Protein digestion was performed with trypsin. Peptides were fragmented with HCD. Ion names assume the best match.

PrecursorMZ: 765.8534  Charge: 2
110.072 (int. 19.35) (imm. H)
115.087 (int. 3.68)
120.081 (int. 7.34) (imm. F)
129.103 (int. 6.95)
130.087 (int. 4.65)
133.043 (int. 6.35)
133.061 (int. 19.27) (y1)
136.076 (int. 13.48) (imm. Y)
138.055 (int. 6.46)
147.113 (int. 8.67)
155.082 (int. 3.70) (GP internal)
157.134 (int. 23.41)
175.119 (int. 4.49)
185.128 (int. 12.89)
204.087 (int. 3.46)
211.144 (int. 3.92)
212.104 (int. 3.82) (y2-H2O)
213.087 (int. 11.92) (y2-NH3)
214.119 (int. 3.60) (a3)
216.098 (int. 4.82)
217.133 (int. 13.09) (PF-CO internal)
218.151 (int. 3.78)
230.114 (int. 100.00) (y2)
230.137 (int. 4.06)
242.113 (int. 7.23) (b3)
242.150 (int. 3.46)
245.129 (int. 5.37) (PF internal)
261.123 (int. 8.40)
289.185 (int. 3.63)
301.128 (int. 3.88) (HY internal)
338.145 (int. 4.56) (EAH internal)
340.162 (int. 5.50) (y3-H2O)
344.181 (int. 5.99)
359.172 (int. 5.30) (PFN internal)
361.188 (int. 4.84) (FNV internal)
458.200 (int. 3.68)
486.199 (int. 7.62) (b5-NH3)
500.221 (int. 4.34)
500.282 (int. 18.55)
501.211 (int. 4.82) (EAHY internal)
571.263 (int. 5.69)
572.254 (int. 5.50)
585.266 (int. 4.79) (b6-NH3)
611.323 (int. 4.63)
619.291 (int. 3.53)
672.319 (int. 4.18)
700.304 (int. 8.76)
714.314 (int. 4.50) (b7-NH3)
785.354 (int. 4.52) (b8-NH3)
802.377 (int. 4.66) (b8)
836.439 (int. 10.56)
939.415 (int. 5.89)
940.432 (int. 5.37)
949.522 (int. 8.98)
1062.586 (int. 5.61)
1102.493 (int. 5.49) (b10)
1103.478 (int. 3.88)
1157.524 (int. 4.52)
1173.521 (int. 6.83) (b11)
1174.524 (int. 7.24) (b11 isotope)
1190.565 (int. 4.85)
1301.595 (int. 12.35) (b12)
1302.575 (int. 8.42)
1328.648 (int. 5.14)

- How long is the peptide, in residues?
  14 amino acid residues.

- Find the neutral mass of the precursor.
  Computed: 1529.692 Da. Method: (m/z − 1.00728) × 2.

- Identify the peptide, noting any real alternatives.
    SGPFNVEAHYAQPN (confident)

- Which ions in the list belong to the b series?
  b3, b8, b10, b11 and b12.

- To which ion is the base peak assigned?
  The peak at m/z 230.114 is the ion y2, which here means the last 2 residues (PN), charge 1+.

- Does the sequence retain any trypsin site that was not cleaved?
  Zero.

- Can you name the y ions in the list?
  y1 and y2.